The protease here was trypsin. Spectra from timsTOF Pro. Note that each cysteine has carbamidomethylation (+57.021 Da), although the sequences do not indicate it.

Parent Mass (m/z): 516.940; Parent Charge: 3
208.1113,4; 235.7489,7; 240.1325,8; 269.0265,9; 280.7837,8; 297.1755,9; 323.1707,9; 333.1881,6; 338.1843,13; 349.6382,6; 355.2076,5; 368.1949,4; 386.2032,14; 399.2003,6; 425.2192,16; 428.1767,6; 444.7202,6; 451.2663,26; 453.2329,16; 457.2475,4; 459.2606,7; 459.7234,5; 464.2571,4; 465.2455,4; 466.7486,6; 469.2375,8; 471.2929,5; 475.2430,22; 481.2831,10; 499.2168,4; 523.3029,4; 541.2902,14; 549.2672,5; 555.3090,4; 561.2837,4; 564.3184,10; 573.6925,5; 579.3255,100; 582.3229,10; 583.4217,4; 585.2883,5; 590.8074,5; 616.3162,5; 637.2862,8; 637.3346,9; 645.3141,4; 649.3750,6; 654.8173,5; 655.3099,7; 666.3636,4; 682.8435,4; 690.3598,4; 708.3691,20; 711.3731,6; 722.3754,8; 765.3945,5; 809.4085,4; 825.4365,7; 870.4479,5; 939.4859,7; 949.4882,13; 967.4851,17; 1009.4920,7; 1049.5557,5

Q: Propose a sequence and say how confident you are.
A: EKQPVTGTEGALYR
Match probability: 99%

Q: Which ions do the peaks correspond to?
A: 240.1325 b2-H2O, 333.1881 b6-H2O++, 338.1843 y2, 368.1949 b3-H2O, 386.2032 b3, 451.2663 y3, 465.2455 b4-H2O, 475.2430 y9-H2O++, 564.3184 b5-H2O, 579.3255 y5, 582.3229 b5, 585.2883 internal PVTGTE, 637.3346 y12-H2O++, 690.3598 y6-H2O, 708.3691 y6, 809.4085 y7, 967.4851 y9, 1009.4920 b10-H2O

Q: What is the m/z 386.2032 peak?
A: At m/z 386.2032: b3, corresponding to the first 3 residues (EKQ), charge 1+.